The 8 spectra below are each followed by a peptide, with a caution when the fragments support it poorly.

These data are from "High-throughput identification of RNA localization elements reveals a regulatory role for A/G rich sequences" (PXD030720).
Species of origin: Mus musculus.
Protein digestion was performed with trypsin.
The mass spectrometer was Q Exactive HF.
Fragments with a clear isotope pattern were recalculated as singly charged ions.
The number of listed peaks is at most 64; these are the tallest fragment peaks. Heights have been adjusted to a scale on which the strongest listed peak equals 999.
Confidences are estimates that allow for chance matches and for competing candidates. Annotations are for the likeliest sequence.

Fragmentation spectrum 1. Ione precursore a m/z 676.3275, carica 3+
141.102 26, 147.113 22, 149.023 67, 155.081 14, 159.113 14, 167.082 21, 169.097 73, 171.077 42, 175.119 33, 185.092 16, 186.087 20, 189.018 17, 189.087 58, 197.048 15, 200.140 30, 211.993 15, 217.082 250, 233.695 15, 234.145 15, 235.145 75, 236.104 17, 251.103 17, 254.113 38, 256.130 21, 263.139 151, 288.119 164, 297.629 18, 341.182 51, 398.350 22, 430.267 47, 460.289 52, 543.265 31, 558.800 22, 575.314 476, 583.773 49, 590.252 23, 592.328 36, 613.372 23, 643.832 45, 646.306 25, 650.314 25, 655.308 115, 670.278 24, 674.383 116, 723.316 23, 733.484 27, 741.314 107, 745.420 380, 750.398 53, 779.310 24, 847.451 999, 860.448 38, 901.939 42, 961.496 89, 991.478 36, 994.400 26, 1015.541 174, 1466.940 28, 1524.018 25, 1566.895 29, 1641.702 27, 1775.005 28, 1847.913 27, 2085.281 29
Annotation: 147.113 is y1 +K, 234.145 is y2 +S, 592.328 is y6, 750.398 is y8 +GT, 847.451 is y9 +P, 1015.541 is y11 +PA, 643.832 is y14++ +PSS, 670.278 is b6, 741.314 is b7 +A, 141.102 is internal-AP-CO, 155.081 is internal-PG, 167.082 is internal-PS-H2O, 169.097 is internal-AP, 171.077 is internal-TS-H2O, 185.092 is internal-PS, 189.087 is internal-TS, 217.082 is internal-SE, 256.130 is internal-APS
Ranking:
  PNNSEQAPSSPAPGTSLSASK 90%
Calculated monoisotopic mass: 2025.9603 Da

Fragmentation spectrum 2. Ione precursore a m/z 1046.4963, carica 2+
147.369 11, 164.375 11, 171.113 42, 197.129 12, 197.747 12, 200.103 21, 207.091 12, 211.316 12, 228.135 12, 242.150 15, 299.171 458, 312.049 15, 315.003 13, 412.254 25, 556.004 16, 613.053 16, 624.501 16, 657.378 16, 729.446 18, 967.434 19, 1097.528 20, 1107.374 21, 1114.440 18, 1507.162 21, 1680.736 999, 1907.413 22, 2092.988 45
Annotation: no assignments
Ranking: no peptide assigned

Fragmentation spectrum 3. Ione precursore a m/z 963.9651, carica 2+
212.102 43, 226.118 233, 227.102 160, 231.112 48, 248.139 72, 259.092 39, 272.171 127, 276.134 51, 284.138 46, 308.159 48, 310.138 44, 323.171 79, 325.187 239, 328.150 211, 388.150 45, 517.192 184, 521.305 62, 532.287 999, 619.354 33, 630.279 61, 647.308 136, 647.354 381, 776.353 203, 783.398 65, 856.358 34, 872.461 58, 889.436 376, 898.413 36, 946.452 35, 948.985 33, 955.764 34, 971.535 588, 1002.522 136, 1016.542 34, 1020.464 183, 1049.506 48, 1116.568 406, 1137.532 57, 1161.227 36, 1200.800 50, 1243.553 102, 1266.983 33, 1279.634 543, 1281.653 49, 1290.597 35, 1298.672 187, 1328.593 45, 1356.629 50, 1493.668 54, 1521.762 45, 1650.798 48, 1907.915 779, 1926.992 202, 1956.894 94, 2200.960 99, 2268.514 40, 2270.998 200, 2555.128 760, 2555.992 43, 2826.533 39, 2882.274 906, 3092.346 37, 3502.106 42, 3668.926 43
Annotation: 272.171 is y2 +PR, 532.287 is y4 +PY, 776.353 is y6 +ED, 889.436 is y7 +I, 1002.522 is y8 +L, 1116.568 is y9 +N, 1521.762 is y12 +ELY, 1650.798 is y13 +E, 276.134 is b2 +QF, 647.308 is b5 +EEL, 388.150 is b3-NH3, 517.192 is b4-NH3, 630.279 is b5-NH3, 1020.464 is b8-NH3, 248.139 is a2
Ranking:
  QFEELYNLIEDPYPR as its M+1 isotope 80%
  Q[Deamidated]FEELYNLIEDPYPR 20%
Either deamidation, or the instrument picked a heavier isotope.

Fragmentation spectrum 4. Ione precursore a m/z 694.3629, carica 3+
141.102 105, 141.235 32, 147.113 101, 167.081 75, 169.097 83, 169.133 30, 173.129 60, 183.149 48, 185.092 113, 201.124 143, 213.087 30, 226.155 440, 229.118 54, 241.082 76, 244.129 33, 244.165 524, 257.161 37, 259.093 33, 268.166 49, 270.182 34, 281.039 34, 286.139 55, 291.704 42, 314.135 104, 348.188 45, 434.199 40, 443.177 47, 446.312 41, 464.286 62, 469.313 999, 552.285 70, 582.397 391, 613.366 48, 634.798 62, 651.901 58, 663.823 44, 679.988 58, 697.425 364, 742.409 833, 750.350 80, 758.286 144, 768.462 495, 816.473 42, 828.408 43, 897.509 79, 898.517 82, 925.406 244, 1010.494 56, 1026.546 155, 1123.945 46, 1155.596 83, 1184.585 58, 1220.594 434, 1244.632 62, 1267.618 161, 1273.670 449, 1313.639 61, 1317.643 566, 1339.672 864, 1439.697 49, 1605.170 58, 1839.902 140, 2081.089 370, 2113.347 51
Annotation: 147.113 is y1 +K, 244.165 is y2 +P, 469.313 is y4 +PK, 582.397 is y5 +I, 291.704 is y5++, 697.425 is y6 +D, 768.462 is y7 +A, 897.509 is y8 +E, 1026.546 is y9 +E, 1155.596 is y10 +E, 1339.672 is y12 +PS, 1839.902 is y17, 613.366 is b6, 742.409 is b7 +Q[Deamidated], 1184.585 is b11, 750.350 is b14++ +EAD, 226.155 is y2-H2O, 2081.089 is prec, 167.081 is internal-PS-H2O, 173.129 is internal-LS-CO, 185.092 is internal-PS, 201.124 is internal-LS, 229.118 is internal-DI, 241.082 is internal-EE-H2O, 259.093 is internal-EE, 314.135 is internal-SQ[Deamidated]P, 443.177 is internal-Q[Deamidated]PSE, 898.517 is y8 isotope
Ranking:
  LKNGLSQ[Deamidated]PSEEEADIPKPK 60%
  LKN[Deamidated]GLSQPSEEEADIPKPK 40%
The peaks do not settle the modification site.

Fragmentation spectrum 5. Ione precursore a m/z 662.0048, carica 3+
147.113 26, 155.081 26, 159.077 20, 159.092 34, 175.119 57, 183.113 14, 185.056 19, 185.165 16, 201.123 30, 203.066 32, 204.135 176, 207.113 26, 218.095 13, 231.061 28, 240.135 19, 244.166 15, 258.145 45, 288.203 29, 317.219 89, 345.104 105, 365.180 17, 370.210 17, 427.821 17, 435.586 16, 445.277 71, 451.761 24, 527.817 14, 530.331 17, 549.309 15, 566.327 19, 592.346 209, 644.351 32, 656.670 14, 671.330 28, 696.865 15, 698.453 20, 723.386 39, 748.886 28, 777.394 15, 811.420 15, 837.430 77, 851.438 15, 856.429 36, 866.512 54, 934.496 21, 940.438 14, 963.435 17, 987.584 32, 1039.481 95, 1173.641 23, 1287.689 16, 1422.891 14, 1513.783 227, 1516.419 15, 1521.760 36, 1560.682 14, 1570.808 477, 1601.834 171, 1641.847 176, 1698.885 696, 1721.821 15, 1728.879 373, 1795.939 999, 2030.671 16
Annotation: no assignments
Ranking: not identified

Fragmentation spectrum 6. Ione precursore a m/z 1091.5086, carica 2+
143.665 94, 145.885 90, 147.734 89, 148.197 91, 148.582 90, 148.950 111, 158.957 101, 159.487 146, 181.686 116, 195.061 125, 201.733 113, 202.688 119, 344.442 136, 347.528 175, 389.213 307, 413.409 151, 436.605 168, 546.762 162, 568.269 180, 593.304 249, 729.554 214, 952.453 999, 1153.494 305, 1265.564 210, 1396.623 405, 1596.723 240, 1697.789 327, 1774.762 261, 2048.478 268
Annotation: 389.213 is y4, 593.304 is y6 +GF, 952.453 is y9 +PDF, 1396.623 is y13, 1596.723 is y15 +TV, 1697.789 is y16 +T, 1265.564 is y12-NH3, 568.269 is b7-H2O
Ranking:
  IGGDAATTVNN[Deamidated]NTPDFGFGGQK 35%
  IGGDAATTVN[Deamidated]NNTPDFGFGGQK 30%
  IGGDAATTVNNN[Deamidated]TPDFGFGGQK 25%
The peaks do not settle the modification site.

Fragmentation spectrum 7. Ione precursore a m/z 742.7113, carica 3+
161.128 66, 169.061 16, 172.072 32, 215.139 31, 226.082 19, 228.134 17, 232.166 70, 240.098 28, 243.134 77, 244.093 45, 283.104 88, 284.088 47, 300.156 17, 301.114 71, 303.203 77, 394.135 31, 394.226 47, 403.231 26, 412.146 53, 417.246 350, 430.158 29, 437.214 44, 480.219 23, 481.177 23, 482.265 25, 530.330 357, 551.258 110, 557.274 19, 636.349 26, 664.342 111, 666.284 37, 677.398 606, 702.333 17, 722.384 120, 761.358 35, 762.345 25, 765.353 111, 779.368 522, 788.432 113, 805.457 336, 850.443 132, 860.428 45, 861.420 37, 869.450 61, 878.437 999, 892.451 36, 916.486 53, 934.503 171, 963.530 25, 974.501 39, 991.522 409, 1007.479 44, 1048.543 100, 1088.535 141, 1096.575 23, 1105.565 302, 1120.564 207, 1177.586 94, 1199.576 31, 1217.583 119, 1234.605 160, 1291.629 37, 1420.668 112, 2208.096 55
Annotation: 530.330 is y5, 677.398 is y6 +F, 934.503 is y8 +QE, 892.451 is y15++, 243.134 is b2 +LE, 788.432 is y7-H2O, 916.486 is y8-H2O, 482.265 is b5-H2O, 702.333 is b12-NH3++, 215.139 is a2, 300.156 is internal-IGQ[Deamidated]
Ranking:
  LESIGQ[Deamidated]RIAC[Carbamidomethyl]YQEFAAQLK 35%

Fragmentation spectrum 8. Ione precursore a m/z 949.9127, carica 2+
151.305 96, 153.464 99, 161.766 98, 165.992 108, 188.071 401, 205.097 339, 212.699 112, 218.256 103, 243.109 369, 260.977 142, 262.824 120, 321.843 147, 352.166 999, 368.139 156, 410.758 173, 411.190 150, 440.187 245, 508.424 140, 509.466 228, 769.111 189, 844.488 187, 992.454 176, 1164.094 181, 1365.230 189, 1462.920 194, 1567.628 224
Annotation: 205.097 is y1 +W, 352.166 is y2 +F, 243.109 is b2 +NQ, 440.187 is b4-H2O
Ranking:
  NQSQGYNQWQQGQFW 60%